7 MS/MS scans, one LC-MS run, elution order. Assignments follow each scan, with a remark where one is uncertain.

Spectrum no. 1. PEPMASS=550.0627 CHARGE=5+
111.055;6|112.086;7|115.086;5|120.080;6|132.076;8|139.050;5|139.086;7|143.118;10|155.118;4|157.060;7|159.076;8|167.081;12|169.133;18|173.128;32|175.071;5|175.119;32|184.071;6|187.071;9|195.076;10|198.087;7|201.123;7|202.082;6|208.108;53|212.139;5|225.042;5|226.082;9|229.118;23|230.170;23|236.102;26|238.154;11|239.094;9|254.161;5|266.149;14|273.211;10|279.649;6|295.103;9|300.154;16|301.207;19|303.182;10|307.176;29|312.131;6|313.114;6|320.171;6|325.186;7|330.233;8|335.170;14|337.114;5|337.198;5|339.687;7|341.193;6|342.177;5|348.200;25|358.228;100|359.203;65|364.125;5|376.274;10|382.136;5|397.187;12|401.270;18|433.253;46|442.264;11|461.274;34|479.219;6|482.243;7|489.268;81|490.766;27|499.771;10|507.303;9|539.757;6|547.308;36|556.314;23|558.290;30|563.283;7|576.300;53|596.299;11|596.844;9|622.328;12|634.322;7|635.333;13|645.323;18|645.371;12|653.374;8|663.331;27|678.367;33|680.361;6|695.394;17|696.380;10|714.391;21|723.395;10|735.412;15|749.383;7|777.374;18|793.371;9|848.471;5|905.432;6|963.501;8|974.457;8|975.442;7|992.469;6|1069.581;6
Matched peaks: 175.12 y1 +R, 359.20 y3 +PS, 793.37 y6 +PRT[Phospho], 397.19 y6^2+, 482.24 y8^2+ +AV, 539.76 y9^2+ +D, 596.30 y10^2+ +L, 301.21 b1 +[TMT6plex]-A, 358.23 b2 +G, 489.27 b3 +M, 576.30 b4 +S, 663.33 b5 +S, 777.37 b6 +N, 905.43 b7 +Q, 992.47 b8 +S, 341.19 y3-H2O, 342.18 y3-NH3, 695.39 y6-H3PO4, 348.20 y6-H3PO4^2+, 433.25 y8-H3PO4^2+, 490.77 y9-H3PO4^2+, 547.31 y10-H3PO4^2+, 596.84 y11-H3PO4^2+, 645.37 y12-H3PO4^2+, 558.29 b4-H2O, 645.32 b5-H2O, 974.46 b8-H2O, 975.44 b8-NH3, 273.21 a1, 330.23 a2, 461.27 a3, 635.33 a5, 749.38 a6, 157.06 internal SS-H2O, 159.08 internal DA-CO, 173.13 internal SI-CO, 175.07 internal SS, 184.07 internal SN-H2O, 187.07 internal DA, 201.12 internal SI, 202.08 internal SN, 229.12 internal LD, 254.16 internal PR, 300.15 internal LDA, 364.13 internal S[Phospho]PV, 112.09 immonium R-NH3, 230.17 whole tag
Proposed sequence: [TMT6plex]-AGMSSNQSISS[Phospho]PVLDAVPRT[Phospho]PSR
P(correct): 0.75
Could also be: [TMT6plex]-AGMSSNQSIS[Phospho]SPVLDAVPRT[Phospho]PSR - 0.25
Taxon: Homo sapiens; Measured neutral mass: 2745.277 Da

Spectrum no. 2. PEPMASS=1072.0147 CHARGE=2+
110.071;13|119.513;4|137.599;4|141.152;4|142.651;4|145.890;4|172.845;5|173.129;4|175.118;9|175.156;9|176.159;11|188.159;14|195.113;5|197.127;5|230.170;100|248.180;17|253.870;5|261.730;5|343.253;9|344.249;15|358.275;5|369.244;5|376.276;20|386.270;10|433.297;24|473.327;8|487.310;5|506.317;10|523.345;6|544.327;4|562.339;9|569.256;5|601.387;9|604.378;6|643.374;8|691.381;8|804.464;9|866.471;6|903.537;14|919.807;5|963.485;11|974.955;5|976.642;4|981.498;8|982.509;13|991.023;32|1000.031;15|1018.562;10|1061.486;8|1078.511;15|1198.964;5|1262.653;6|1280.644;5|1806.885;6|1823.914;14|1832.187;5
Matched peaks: 376.28 y1 +K[TMT6plex], 433.30 y2 +G, 562.34 y3 +E, 691.38 y4 +E, 804.46 y5 +L, 903.54 y6 +V, 1018.56 y7 +D, 1280.64 y9 +FD, 386.27 b1 +[TMT6plex]-R, 544.33 y3-H2O, 1262.65 y9-H2O, 358.28 a1, 230.17 whole tag
Proposed sequence: [TMT6plex]-RM[Oxidation]YS[Phospho]FDDVLEEGK[TMT6plex]
P(correct): 0.85
Could also be: [TMT6plex]-RM[Oxidation]Y[Phospho]SFDDVLEEGK[TMT6plex] - 0.15
Modified residues: a TMT 6/10/11-plex tag on the N-terminus, oxidation on M2, phosphorylation on S4 and a TMT 6/10/11-plex tag on K13; Elemental formula: C85[13C]8H146N19[15N]2O32PS; Mass error: +1.8 ppm; Taxon: Homo sapiens; Measured neutral mass: 2142.015 Da

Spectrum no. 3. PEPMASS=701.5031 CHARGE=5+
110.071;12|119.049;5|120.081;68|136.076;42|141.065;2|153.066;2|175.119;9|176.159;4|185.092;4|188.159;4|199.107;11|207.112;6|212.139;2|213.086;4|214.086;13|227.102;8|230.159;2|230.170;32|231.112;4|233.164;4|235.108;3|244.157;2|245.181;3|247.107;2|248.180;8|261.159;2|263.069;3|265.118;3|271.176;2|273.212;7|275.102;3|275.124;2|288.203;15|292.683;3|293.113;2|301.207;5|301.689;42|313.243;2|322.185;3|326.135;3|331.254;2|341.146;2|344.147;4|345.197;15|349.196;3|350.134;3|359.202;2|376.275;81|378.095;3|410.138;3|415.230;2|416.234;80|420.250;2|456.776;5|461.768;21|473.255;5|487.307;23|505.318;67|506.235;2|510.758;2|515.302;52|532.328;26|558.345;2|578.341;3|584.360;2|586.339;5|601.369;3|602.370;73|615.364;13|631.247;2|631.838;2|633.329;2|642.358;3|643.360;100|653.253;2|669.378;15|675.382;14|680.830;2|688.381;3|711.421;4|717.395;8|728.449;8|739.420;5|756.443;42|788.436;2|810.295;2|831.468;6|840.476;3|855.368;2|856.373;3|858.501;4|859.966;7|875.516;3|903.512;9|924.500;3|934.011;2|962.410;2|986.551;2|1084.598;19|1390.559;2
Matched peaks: 376.28 y1 +K[TMT6plex], 505.32 y2 +E, 602.37 y3 +P, 301.69 y3^2+, 717.40 y4 +D, 359.20 y4^2+, 788.44 y5 +A, 301.21 b1 +[TMT6plex]-A, 416.23 b2 +D, 515.30 b3 +V, 643.36 b4 +Q, 756.44 b5 +L, 903.51 b6 +F, 244.16 y2-H2O^2+, 584.36 y3-H2O, 292.68 y3-H2O^2+, 739.42 b5-NH3, 986.55 b7-CH4SO, 273.21 a1, 487.31 a3, 615.36 a4, 728.45 a5, 875.52 a6, 185.09 internal DP-CO, 199.11 internal PE-CO, 213.09 internal DP, 227.10 internal PE, 233.16 internal LF-CO, 261.16 internal LF, 263.07 internal M[Oxidation]D, 275.12 internal HH, 378.10 internal M[Oxidation]DD, 410.14 internal FM[Oxidation]D, 110.07 immonium H, 120.08 immonium F, 136.08 immonium Y, 230.17 whole tag
Proposed sequence: [TMT6plex]-ADVQLFM[Oxidation]DDDSYSHHS[Phospho]GLEY[Phospho]ADPEK[TMT6plex]
P(correct): 0.15
Could also be: [TMT6plex]-ADVQLFM[Oxidation]DDDSYS[Phospho]HHS[Phospho]GLEYADPEK[TMT6plex] - 0.15; [TMT6plex]-ADVQLFM[Oxidation]DDDSYS[Phospho]HHSGLEY[Phospho]ADPEK[TMT6plex] - 0.15; [TMT6plex]-ADVQLFM[Oxidation]DDDS[Phospho]YSHHS[Phospho]GLEYADPEK[TMT6plex] - 0.10
Measured neutral mass: 3502.479 Da

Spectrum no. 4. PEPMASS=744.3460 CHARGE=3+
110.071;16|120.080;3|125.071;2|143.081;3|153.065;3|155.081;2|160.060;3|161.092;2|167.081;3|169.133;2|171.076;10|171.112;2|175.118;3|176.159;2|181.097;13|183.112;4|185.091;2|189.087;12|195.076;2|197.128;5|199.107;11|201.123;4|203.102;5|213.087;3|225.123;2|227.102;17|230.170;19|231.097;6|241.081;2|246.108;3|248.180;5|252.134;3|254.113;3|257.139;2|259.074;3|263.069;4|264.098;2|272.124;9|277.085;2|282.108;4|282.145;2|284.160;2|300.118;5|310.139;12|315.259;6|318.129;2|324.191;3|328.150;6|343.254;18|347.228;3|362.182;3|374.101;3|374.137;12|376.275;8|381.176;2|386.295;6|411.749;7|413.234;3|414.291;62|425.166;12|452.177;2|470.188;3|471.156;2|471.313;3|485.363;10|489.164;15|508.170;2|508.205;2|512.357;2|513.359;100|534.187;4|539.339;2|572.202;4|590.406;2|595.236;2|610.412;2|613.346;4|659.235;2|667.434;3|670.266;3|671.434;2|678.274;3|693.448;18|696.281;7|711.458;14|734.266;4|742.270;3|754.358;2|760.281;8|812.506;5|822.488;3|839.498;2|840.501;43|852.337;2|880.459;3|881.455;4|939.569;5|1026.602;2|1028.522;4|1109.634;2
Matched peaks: 343.25 b1 +[TMT6plex]-L, 414.29 b2 +A, 513.36 b3 +V, 610.41 b4 +P, 711.46 b5 +T, 840.50 b6 +E, 939.57 b7 +V, 1026.60 b8 +S, 189.09 y2-H3PO4, 693.45 b5-H2O, 822.49 b6-H2O, 1109.63 b9-H2O, 315.26 a1, 386.30 a2, 485.36 a3, 812.51 a6, 169.13 internal VP-CO, 171.11 internal AV, 181.10 internal PT-H2O, 197.13 internal VP, 199.11 internal PT, 203.10 internal TE-CO, 213.09 internal TE-H2O, 227.10 internal PE, 231.10 internal TE, 259.07 internal EM[Oxidation]-H2O, 263.07 internal M[Oxidation]D, 277.09 internal EM[Oxidation], 300.12 internal STE-H2O, 310.14 internal PTE-H2O, 318.13 internal STE, 328.15 internal PTE, 374.14 internal PEM[Oxidation], 489.16 internal PEM[Oxidation]D, 230.17 whole tag
Proposed sequence: [TMT6plex]-LAVPTEVSTEVPEM[Oxidation]DTS[Phospho]T
P(correct): 0.60
Could also be: [TMT6plex]-LAVPTEVSTEVPEM[Oxidation]DT[Phospho]ST - 0.25; [TMT6plex]-LAVPTEVSTEVPEM[Oxidation]DTST[Phospho] - 0.10; [TMT6plex]-LAVPTEVST[Phospho]EVPEM[Oxidation]DTST - 0.05
Taxon: Homo sapiens; Measured neutral mass: 2230.016 Da

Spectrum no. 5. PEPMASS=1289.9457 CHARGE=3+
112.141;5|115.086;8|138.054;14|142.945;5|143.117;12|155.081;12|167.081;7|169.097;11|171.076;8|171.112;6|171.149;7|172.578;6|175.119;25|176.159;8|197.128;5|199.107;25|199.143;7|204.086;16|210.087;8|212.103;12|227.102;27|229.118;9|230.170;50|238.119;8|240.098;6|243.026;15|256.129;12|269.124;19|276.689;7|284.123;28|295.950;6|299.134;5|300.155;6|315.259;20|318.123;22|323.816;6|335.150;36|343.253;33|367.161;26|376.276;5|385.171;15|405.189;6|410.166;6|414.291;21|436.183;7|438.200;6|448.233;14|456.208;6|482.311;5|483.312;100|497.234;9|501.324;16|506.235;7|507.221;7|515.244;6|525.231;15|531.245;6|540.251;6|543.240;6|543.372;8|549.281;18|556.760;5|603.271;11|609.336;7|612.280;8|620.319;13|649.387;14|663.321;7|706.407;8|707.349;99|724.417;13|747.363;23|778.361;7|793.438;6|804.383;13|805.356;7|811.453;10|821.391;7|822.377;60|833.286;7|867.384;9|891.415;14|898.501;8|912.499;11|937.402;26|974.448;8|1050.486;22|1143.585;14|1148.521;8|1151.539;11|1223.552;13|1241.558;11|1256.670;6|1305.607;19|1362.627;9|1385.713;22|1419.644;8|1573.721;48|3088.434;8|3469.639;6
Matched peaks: 175.12 y1 +R, 335.15 y2 +C[Carbamidomethyl], 448.23 y3 +I, 549.28 y4 +T, 620.32 y5 +A, 707.35 y6 +S, 822.38 y7 +D, 937.40 y8 +D, 1050.49 y9 +L, 1151.54 y10 +T, 1305.61 y12 +PG, 1362.63 y13 +G, 1419.64 y14 +G, 1573.72 y16 +PG, 343.25 b1 +[TMT6plex]-L, 414.29 b2 +A, 1241.56 b11, 318.12 y2-NH3, 805.36 y7-NH3, 778.36 y16-H2O^2+, 483.31 b3-H3PO4, 747.36 b5-H2O, 724.42 b6-H3PO4, 804.38 b6-H2O, 811.45 b7-H3PO4, 891.42 b7-H2O, 912.50 b8-H3PO4, 1143.59 b11-H3PO4, 1223.55 b11-H2O, 1256.67 b12-H3PO4, 1385.71 b13-H3PO4, 315.26 a1, 143.12 internal GL-CO, 155.08 internal PG, 169.10 internal AP, 171.11 internal GL, 171.15 internal VV-CO, 199.11 internal PE-CO, 199.14 internal VV, 212.10 internal PGG, 227.10 internal PE, 229.12 internal EV, 238.12 internal SAP-H2O, 256.13 internal SAP, 269.12 internal PGGG, 284.12 internal PEG, 300.16 internal GLE, 385.17 internal PEGT, 543.24 internal PEGTSA, 230.17 whole tag
Proposed sequence: [TMT6plex]-LAS[Phospho]PSGSTSSGLEVVAPEGTSAPGGGPGTLDDSATIC[Carbamidomethyl]R
P(correct): 0.95
Modified residues: a TMT 6/10/11-plex tag on the N-terminus, phosphorylation on S3 and carbamidomethylation on C37; Elemental formula: C154[13C]4H261N43[15N]O64PS; Mass error: +1.8 ppm; Taxon: Homo sapiens; Measured neutral mass: 3866.815 Da

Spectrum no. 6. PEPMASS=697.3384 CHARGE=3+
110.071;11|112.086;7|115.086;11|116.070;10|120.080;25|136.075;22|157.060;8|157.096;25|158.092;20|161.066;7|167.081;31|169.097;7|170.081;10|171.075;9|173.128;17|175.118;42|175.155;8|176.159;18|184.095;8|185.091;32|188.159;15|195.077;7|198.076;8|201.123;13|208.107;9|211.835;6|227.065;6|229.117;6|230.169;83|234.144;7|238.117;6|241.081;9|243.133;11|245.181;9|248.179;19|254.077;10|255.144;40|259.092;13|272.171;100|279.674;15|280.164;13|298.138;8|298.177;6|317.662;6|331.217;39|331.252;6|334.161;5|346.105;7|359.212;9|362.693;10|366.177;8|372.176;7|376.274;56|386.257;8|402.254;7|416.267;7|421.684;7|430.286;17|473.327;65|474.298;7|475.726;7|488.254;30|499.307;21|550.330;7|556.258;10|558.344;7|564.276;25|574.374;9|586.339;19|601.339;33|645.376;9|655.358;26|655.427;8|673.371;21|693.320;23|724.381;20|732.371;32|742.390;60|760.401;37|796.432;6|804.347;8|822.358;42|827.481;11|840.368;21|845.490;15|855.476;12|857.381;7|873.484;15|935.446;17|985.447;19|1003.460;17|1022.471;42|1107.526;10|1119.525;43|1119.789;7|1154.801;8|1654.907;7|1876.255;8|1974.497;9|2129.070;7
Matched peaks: 175.12 y1 +R, 272.17 y2 +P, 564.28 y4 +YE, 693.32 y5 +E, 822.36 y6 +E, 935.45 y7 +L, 1022.47 y8 +S, 1119.53 y9 +P, 331.22 b1 +[TMT6plex]-T, 430.29 b2 +V, 158.09 y1-NH3, 255.14 y2-NH3, 804.35 y6-H2O, 499.31 b3-H3PO4, 586.34 b4-H3PO4, 673.37 b5-H3PO4, 760.40 b6-H3PO4, 840.37 b6-H2O, 873.48 b7-H3PO4, 280.16 internal SLP-H2O, 298.18 internal SLP, 372.18 internal LEE, 556.26 internal PSLEE, 112.09 immonium R-NH3, 136.08 immonium Y, 230.17 whole tag
Proposed sequence: [TMT6plex]-TVS[Phospho]SSSLPSLEEYEPR
P(correct): 0.60
Could also be: [TMT6plex]-TVSS[Phospho]SSLPSLEEYEPR - 0.20; [TMT6plex]-TVSSS[Phospho]SLPSLEEYEPR - 0.10
Taxon: Homo sapiens; Measured neutral mass: 2088.993 Da

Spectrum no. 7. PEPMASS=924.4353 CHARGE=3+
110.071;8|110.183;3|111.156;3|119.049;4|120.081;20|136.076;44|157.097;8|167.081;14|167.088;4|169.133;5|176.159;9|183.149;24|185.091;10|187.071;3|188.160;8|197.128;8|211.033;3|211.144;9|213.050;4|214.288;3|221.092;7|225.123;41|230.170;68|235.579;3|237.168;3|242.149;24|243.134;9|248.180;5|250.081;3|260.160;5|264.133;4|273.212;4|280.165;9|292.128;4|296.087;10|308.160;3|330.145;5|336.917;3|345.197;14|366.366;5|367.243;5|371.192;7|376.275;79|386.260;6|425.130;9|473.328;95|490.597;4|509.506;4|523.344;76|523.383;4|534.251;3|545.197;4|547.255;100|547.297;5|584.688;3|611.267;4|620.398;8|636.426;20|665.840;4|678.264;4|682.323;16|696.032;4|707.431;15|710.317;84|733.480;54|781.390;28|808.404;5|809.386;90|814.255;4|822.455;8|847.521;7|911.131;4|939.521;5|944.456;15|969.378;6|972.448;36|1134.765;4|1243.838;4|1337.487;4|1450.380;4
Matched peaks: 376.28 y1 +K[TMT6plex], 523.34 y2 +F, 636.43 y3 +I, 733.48 y4 +P, 367.24 y4^2+, 847.52 y5 +N, 345.20 b1 +[TMT6plex]-D, 547.26 b3 +SD, 710.32 b4 +Y, 809.39 b5 +V, 972.45 b6 +Y, 682.32 a4, 781.39 a5, 944.46 a6, 183.15 internal PI-CO, 211.14 internal PI, 225.12 internal LE-H2O, 243.13 internal LE, 120.08 immonium F, 136.08 immonium Y, 230.17 whole tag
Proposed sequence: [TMT6plex]-DSDYVYPS[Phospho]LESDEDNPIFK[TMT6plex]
P(correct): 0.55
Could also be: [TMT6plex]-DSDYVYPSLES[Phospho]DEDNPIFK[TMT6plex] - 0.30
Taxon: Homo sapiens; Measured neutral mass: 2770.284 Da

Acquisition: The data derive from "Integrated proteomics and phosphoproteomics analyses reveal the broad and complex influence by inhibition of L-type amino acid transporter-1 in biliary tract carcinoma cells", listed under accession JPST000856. The sample material stems from Homo sapiens. Experimental condition: strain: KKU-213; material: biliary tract cancer cells; extract: IMAC phosphopeptide enrichment. The proteins were cleaved with trypsin. The measurements were made on Q Exactive.